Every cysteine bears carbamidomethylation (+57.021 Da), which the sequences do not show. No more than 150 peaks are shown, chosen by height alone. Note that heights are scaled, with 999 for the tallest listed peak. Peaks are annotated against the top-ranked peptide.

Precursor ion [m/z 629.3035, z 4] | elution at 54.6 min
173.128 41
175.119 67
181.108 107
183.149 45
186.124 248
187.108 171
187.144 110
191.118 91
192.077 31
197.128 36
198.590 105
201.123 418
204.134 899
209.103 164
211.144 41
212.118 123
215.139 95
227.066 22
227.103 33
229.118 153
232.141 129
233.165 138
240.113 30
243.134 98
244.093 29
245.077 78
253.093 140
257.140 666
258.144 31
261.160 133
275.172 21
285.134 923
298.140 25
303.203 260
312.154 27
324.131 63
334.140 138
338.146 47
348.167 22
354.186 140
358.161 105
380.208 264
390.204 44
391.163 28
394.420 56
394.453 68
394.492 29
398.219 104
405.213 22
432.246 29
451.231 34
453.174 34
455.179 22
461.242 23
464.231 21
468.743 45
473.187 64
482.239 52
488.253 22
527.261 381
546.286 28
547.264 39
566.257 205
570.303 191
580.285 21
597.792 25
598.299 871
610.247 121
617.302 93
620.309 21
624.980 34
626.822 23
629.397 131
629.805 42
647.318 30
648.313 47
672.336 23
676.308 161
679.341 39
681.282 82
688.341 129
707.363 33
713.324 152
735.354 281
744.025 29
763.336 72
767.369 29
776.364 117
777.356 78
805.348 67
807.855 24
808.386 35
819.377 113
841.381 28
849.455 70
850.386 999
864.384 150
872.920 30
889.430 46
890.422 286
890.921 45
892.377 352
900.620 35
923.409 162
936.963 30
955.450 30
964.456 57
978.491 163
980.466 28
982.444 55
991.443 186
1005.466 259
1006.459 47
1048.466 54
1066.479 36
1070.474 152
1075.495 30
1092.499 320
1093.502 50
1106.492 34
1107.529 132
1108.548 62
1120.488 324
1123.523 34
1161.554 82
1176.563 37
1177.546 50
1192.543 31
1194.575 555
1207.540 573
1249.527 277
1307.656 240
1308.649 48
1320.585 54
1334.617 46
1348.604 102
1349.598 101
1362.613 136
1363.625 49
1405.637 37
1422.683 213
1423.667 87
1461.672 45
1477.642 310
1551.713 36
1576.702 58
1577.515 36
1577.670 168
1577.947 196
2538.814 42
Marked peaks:
204.134 → y2
303.203 → y3
432.246 → y4
546.286 → y5
849.455 → y7
978.491 → y8
1107.529 → y9
1194.575 → y10
597.792 → y10++
1307.656 → y11
1422.683 → y12
1551.713 → y13
776.364 → y13++
890.422 → y15++
744.025 → y19+++
285.134 → b2
398.219 → b3
527.261 → b4
598.299 → b5
735.354 → b6
850.386 → b7
482.239 → b8++
1092.499 → b9
1207.540 → b10
1106.492 → b18++
186.124 → y2-H2O
187.108 → y2-NH3
1176.563 → y10-H2O
1177.546 → y10-NH3
767.369 → y13-H2O++
380.208 → b3-H2O
580.285 → b5-H2O
257.140 → a2
570.303 → a5
707.363 → a6
173.128 → int(IS-CO)
181.108 → int(AH-CO)
201.123 → int(IS)
209.103 → int(AH)
215.139 → int(LE-CO)
227.066 → int(ED-H2O)
229.118 → int(DL)
233.165 → int(FL-CO)
243.134 → int(LE)
244.093 → int(NE)
245.077 → int(ED)
253.093 → int(HD)
261.160 → int(FL)
324.131 → int(AHD)
338.146 → int(EAH)
358.161 → int(DLE)
390.204 → int(FLE)
391.163 → int(FNE)
451.231 → int(LEAH)
453.174 → int(EAHD)
461.242 → int(FLEA)
473.187 → int(DLED)
547.264 → int(ERFN)
258.144 → a2 13C
890.921 → y15++ 13C
1093.502 → b9 13C
1308.649 → y11 13C
Putative IDs:
1. HFLEAHDLEDISEERFNEVGK	very strong, 99%
Calculated mass: 2513.1823 Da
Mass error: +1.0 ppm
Matched intensity: 62%
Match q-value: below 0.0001
Protein match: Putative actin-depolymerizing factor (G4VGX1)
Location: 115-135
Measured neutral mass: 2513.185 Da
Order not shown by the fragments: H1-F2, R15-F16, G20-K21

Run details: Sampled organism(s): Schistosoma mansoni. Sample details: material: esophageal fragment; time: adult, 45 days after mouse infection. Digestion protease: trypsin.